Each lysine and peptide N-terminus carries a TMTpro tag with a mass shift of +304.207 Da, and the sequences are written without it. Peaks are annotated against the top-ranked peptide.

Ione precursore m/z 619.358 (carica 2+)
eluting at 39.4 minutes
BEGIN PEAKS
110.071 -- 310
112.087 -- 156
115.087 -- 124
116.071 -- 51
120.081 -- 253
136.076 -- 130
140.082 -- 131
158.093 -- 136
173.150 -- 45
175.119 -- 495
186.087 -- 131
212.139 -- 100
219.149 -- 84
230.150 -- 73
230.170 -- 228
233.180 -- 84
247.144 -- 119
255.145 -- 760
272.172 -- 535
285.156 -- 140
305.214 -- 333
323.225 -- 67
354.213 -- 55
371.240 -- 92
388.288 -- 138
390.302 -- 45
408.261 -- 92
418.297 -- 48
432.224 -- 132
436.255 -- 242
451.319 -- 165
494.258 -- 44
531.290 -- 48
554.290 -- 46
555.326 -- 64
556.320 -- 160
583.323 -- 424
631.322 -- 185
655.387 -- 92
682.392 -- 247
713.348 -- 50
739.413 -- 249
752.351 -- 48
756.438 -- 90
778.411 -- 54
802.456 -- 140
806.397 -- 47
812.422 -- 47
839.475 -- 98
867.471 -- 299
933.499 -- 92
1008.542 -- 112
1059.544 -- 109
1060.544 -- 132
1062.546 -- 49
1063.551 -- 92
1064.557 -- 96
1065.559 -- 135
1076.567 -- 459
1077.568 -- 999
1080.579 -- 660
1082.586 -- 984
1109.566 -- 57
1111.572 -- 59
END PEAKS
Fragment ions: 175.119 is y1 +R; 272.172 is y2 +P; 371.240 is y3 +V; 556.320 is y5 +GQ; 655.387 is y6 +V; 802.456 is y7 +F; 436.255 is b1 +M; 583.323 is b2 +F; 682.392 is b3 +V; 739.413 is b4 +G; 867.471 is b5 +Q; 158.093 is y1-NH3; 255.145 is y2-NH3; 354.213 is y3-NH3; 408.261 is a1; 555.326 is a2; 839.475 is a5; 285.156 is internal VGQ; 432.224 is internal FVGQ; 112.087 is Imm-R-NH3; 120.081 is Imm-F; 305.214 is intact tag
Assignment: MFVGQVPR
ID confidence: 99%
Formula: C50[13C]7H93N13[15N]2O13S | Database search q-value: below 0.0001 | Protein: CUGBP Elav-like family member 1 (CELF1, Q92879) | Species: Homo sapiens | Neutral mass: 1236.701 Da | Order not shown by the fragments: none

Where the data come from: The material is from Homo sapiens. The sample: strain: LNCaP; material: nuclear lysate. The digestion used trypsin. Peptides were fragmented with HCD and the spectra were recorded on Orbitrap Exploris 480.